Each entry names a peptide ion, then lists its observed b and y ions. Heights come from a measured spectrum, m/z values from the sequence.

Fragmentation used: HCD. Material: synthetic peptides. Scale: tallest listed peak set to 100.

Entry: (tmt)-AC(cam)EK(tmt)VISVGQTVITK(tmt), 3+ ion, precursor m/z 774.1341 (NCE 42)
376.276	100 "y(1)"
477.323	63 "y(2)"
523.807	52 "b(5) 2+"
623.865	47 "b(7) 2+"
590.407	46 "y(3)"
580.349	42 "b(6) 2+"
474.273	39 "b(4) 2+"
301.207	22 "b(1)"
765.939	21 "b(10) 2+"
673.399	18 "b(8) 2+"
590.281	17 "b(3)"
689.476	16 "y(4)"
701.910	16 "b(9) 2+"
816.463	13 "b(11) 2+"
975.604	13 "y(7)"
790.524	12 "y(5)"
947.538	12 "b(4)"
1046.607	12 "b(5)"
461.238	8 "b(2)"
1159.691	7 "b(6)"
1161.704	5 "y(9)"

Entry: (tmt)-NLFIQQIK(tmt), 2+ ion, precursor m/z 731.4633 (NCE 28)
376.276	100 "y(1)"
745.477	71 "y(4)"
457.297	69 "b(2)"
604.366	69 "b(3)"
717.450	60 "b(4)"
344.213	50 "b(1)"
858.561	39 "y(5)"
489.360	38 "y(2)"
1005.629	36 "y(6)"
1086.651	31 "b(7)"
617.418	29 "y(3)"
845.508	27 "b(5)"
973.567	26 "b(6)"

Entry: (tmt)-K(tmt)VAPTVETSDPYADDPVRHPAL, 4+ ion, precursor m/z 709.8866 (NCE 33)
743.930	100 "b(10) 2+"
592.376	45 "b(7) 2+"
527.855	31 "b(6) 2+"
300.192	29 "y(3)"
789.473	29 "y(7)"
379.270	26 "b(3) 2+"
478.321	19 "b(5) 2+"
395.240	18 "y(7) 2+"
642.900	15 "b(8) 2+"
846.452	13 "b(19) 3+"
675.844	12 "y(12) 2+"
800.765	9 "b(18) 3+"
1090.564	8 "y(10)"
343.752	7 "b(2) 2+"
757.534	7 "b(3)"
1019.527	7 "y(9)"
904.500	6 "y(8)"
452.754	5 "y(8) 2+"
1024.533	5 "b(15) 2+"
203.139	3 "y(2)"
294.218	3 "b(1) 2+"
545.786	3 "y(10) 2+"
587.428	3 "b(1)"
792.456	3 "b(11) 2+"
427.797	2 "b(4) 2+"
437.251	2 "y(4)"
967.020	2 "b(14) 2+"
1253.627	2 "y(11)"
1350.680	2 "y(12)"
1486.852	2 "b(10)"
132.102	1 "y(1)"
510.267	1 "y(9) 2+"
627.317	1 "y(11) 2+"
873.988	1 "b(12) 2+"
955.634	1 "b(5)"
1054.703	1 "b(6)"
1183.745	1 "b(7)"
1200.644	1 "b(18) 2+"

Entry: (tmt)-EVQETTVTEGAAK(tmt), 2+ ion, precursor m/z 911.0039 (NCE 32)
359.213	100 "b(1)"
805.462	90 "y(6)"
376.276	80 "y(1)"
575.371	80 "y(4)"
458.281	70 "b(2)"
715.382	70 "b(4)"
586.340	60 "b(3)"
447.313	50 "y(2)"
816.430	40 "b(5)"
917.478	40 "b(6)"
1016.546	40 "b(7)"
1106.625	40 "y(9)"
704.414	30 "y(5)"
904.530	30 "y(7)"
1005.578	30 "y(8)"
1363.727	30 "y(11)"
518.350	20 "y(3)"
1117.594	20 "b(8)"
1235.668	20 "y(10)"
1246.636	20 "b(9)"
1374.695	20 "b(11)"
1445.732	20 "b(12)"
1462.795	20 "y(12)"
1303.658	10 "b(10)"

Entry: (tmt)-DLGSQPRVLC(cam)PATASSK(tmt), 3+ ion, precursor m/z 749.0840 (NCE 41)
345.197	100 "b(1)"
730.393	87 "b(5)"
550.340	51 "y(3)"
890.514	51 "y(7)"
376.276	39 "y(1)"
621.377	37 "y(4)"
722.425	34 "y(5)"
463.308	31 "y(2)"
602.335	31 "b(4)"
492.277	24 "b(7) 2+"
458.281	23 "b(2)"
951.027	23 "y(16) 2+"
515.303	22 "b(3)"
678.369	18 "b(10) 2+"
793.462	16 "y(6)"
1050.545	16 "y(8)"
758.429	11 "y(12) 2+"
812.938	11 "b(13) 2+"
598.353	10 "b(9) 2+"
762.414	10 "b(12) 2+"
894.485	9 "y(15) 2+"
848.456	8 "b(14) 2+"
891.972	7 "b(15) 2+"
983.547	7 "b(7)"
726.895	6 "b(11) 2+"
827.446	6 "b(6)"
1163.629	6 "y(9)"
541.811	3 "b(8) 2+"
1262.698	3 "y(10)"

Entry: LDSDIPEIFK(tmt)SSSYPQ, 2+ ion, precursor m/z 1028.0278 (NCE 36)
244.129	100 "y(2)"
431.177	41 "b(4)"
229.118	26 "b(2)"
147.076	21 "y(1)"
1511.794	17 "y(11)"
1172.615	13 "y(8)"
316.150	11 "b(3)"
1025.547	10 "y(7)"
407.193	6 "y(3)"
544.261	4 "b(5)"
770.357	4 "b(7)"
1285.699	4 "y(9)"
1387.767	3 "b(10)"
756.401	2 "y(11) 2+"
1414.742	2 "y(10)"
812.943	1 "y(12) 2+"
1648.863	1 "b(13)"

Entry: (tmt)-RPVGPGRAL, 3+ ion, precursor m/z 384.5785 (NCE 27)
570.336	100 "y(6)"
513.314	77 "y(5)"
257.161	51 "y(5) 2+"
193.639	33 "b(1) 2+"
285.672	29 "y(6) 2+"
416.262	29 "y(4)"
132.102	27 "y(1)"
397.248	26 "b(6) 2+"
320.211	25 "b(4) 2+"
203.139	18 "y(2)"
766.457	18 "y(8)"
383.732	17 "y(8) 2+"
386.271	16 "b(1)"
335.206	13 "y(7) 2+"
291.700	8 "b(3) 2+"
669.404	5 "y(7)"
368.737	3 "b(5) 2+"

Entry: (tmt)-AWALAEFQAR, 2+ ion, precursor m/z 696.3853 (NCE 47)
558.324	100 "b(3)"
175.119	98 "y(1)"
301.207	97 "b(1)"
487.287	62 "b(2)"
671.408	57 "b(4)"
742.445	35 "b(5)"
521.283	32 "y(4)"
871.488	23 "b(6)"
246.156	16 "y(2)"
374.215	12 "y(3)"
721.363	9 "y(6)"
905.484	7 "y(8)"
834.447	6 "y(7)"
650.326	4 "y(5)"
1091.563	4 "y(9)"
1217.652	2 "b(9)"

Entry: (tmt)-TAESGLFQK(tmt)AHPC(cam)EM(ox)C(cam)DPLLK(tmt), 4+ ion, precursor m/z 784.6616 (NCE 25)
813.050	100 "b(17) 3+"
814.962	93 "b(11) 2+"
699.497	67 "y(4)"
754.361	60 "y(10) 2+"
376.276	20 "y(1)"
489.360	20 "y(2)"
746.432	20 "b(10) 2+"
350.252	13 "y(4) 2+"
721.364	13 "b(15) 3+"
883.095	13 "b(19) 3+"
543.644	7 "b(11) 3+"
672.352	7 "b(14) 3+"
774.708	7 "b(16) 3+"
1219.071	7 "b(17) 2+"

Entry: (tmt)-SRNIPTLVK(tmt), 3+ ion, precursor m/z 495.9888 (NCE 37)
376.276	100 "y(1)"
475.344	97 "y(2)"
294.177	73 "b(3) 2+"
588.428	50 "y(3)"
786.529	50 "y(5)"
506.311	38 "b(7) 2+"
689.476	37 "y(4)"
449.769	33 "b(6) 2+"
237.155	28 "b(2) 2+"
555.845	22 "b(8) 2+"
350.719	16 "b(4) 2+"
399.245	16 "b(5) 2+"
393.768	13 "y(5) 2+"
700.430	9 "b(4)"
1011.615	8 "b(7)"
587.346	7 "b(3)"
898.531	7 "b(6)"
1110.683	6 "b(8)"
473.303	5 "b(2)"
899.613	5 "y(6)"
585.382	2 "y(8) 2+"
1013.656	2 "y(7)"

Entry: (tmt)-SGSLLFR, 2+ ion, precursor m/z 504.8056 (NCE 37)
574.340	100 "b(4)"
175.119	82 "y(1)"
687.424	76 "b(5)"
461.256	35 "b(3)"
834.492	20 "b(6)"
692.409	13 "y(6)"
317.202	6 "b(1)"
322.187	6 "y(2)"
374.224	4 "b(2)"
435.271	4 "y(3)"
548.355	3 "y(4)"
635.388	3 "y(5)"